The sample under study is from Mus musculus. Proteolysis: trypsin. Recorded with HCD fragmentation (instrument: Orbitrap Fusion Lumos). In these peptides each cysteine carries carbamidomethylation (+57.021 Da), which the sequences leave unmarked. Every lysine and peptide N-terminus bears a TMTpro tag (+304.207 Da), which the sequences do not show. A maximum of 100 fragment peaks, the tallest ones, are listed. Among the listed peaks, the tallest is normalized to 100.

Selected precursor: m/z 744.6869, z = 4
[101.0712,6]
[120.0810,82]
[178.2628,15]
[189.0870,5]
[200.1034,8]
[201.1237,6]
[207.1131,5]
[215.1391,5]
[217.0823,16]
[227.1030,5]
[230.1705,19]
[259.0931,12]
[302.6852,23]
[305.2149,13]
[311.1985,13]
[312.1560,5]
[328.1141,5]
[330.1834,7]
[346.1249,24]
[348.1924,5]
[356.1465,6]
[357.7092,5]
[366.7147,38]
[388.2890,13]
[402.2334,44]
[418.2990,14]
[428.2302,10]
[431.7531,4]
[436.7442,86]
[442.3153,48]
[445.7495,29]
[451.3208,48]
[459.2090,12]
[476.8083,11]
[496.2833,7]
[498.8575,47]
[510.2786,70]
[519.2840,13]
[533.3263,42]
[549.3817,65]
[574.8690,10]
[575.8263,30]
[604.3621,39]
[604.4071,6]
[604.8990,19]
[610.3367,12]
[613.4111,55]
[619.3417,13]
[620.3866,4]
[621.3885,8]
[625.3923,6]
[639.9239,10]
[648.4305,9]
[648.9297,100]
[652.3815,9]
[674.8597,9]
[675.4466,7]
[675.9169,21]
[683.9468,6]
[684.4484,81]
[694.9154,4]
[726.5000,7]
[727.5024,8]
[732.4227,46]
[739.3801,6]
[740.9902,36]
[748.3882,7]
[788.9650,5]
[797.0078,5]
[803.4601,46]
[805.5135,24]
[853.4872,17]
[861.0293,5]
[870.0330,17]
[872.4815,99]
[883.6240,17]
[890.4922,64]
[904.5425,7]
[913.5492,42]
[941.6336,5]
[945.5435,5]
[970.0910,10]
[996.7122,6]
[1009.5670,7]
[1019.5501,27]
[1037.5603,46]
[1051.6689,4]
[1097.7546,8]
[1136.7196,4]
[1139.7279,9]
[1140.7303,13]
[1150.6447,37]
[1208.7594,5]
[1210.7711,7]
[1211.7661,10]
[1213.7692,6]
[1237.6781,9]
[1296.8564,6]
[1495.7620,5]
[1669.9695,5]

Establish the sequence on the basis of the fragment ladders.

A neutral mass of 2974.718 Da follows from the precursor at m/z 744.6869 with charge 4+.

Take water plus a proton (19.018) as the start and read the y series from the C-terminus:
y1 451.3208: +432.3030 = K(+304.21)
y2 883.6240: +432.3032 = K(+304.21)
y3 996.7122: +113.0882 = L/I
y4 1097.7546: +101.0424 = T
y6 1296.8564: +199.1018 = a gap that fits A + Q (order open)
From the final y ion to the full peptide (MH+): 1678.87 = unidentified residues

Reading from the N-terminal end, the b series starts at a proton (1.007):
b1 418.2990: +417.2917 = L/I with the terminal +304.21
b2 533.3263: +115.0273 = D
b3 604.3621: +71.0358 = A
b4 732.4227: +128.0606 = Q
b5 803.4601: +71.0374 = A
b6 890.4922: +87.0321 = S
b7 1037.5603: +147.0681 = F
b8 1150.6447: +113.0844 = L/I
b9 1237.6781: +87.0334 = S
b11 1495.7620: +258.0839 = a mass that would fit E + E

Joining the ladders at b 1495.7620 and y 1296.8564: 184.11 = a gap that fits A + L/I (order open)

Result: LDAQASFLS[gap 258.0839][gap 184.11][gap 199.1018]TLKK, incomplete where a mass is shown. Any L could be I.

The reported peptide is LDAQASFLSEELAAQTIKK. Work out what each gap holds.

258.0839: EE, 258.085 by calculation
184.11: LA, 184.121 by calculation
199.1018: AQ, 199.096 by calculation
The whole peptide comes to 2974.716 Da, against 2974.718 measured.

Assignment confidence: 99%
Peak identities: 451.3208 is y1+ | 883.6240 is y2+ | 442.3153 is y2++ | 996.7122 is y3+ | 498.8575 is y3++ | 1097.7546 is y4+ | 549.3817 is y4++ | 613.4111 is y5++ | 1296.8564 is y6+ | 648.9297 is y6++ | 684.4484 is y7++ | 740.9902 is y8++ | 805.5135 is y9++ | 870.0330 is y10++ | 913.5492 is y11++ | 970.0910 is y12++ | 853.4872 is y18+++ | 418.2990 is b1+ | 533.3263 is b2+ | 604.3621 is b3+ | 732.4227 is b4+ | 803.4601 is b5+ | 890.4922 is b6+ | 1037.5603 is b7+ | 1150.6447 is b8+ | 1237.6781 is b9+ | 1495.7620 is b11+ | 604.4071 is y5-H2O++ | 604.8990 is y5-NH3++ | 639.9239 is y6-H2O++ | 675.4466 is y7-H2O++ | 861.0293 is y10-H2O++ | 904.5425 is y11-H2O++ | 872.4815 is b6-H2O+ | 1019.5501 is b7-H2O+ | 1009.5670 is a7+ | 189.0870 is int(SE-CO) | 200.1034 is int(AQ) | 201.1237 is int(LS) | 215.1391 is int(TI) | 217.0823 is int(SE) | 259.0931 is int(EE) | 328.1141 is int(SEE-H2O) | 330.1834 is int(SFL-H2O) | 346.1249 is int(SEE) | 348.1924 is int(SFL) | 459.2090 is int(LSEE) | 101.0712 is imm(Q) | 120.0810 is imm(F) | 305.2149 is whole tag